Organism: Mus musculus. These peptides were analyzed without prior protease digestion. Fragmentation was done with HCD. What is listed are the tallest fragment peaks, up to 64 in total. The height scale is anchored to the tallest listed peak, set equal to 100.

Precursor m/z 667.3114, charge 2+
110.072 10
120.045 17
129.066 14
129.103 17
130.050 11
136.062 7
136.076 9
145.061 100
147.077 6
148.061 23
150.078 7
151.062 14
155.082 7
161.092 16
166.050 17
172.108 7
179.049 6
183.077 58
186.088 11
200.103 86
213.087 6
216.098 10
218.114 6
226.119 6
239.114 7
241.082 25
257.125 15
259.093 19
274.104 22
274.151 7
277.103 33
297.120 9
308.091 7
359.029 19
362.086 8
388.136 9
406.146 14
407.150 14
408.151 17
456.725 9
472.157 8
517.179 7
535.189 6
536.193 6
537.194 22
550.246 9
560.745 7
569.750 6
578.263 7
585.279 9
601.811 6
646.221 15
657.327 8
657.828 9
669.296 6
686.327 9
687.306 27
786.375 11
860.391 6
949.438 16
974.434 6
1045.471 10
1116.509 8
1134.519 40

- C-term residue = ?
  Residue: alanine (A).

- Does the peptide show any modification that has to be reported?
  No, nothing to report.

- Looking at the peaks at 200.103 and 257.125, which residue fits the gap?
  Taking the difference yields 57.022, in agreement with glycine (G), residue mass 57.021.

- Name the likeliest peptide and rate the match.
  AQGQYVHTGSSGAA
ID confidence: 99%

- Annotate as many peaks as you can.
  161.092	y2 +AA
218.114	y3 +G
550.246	y7
687.306	y8 +H
786.375	y9 +V
949.438	y10 +Y
1134.519	y12 +GQ
200.103	b2 +AQ
257.125	b3 +G
1116.509	b11
669.296	y8-H2O
183.077	b2-NH3
239.114	b3-H2O
578.263	b12-H2O++
172.108	a2
216.098	int. SGA
110.072	imm(H)
136.076	imm(Y)

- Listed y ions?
  y2, y3, y7, y8, y9, y10 and y12.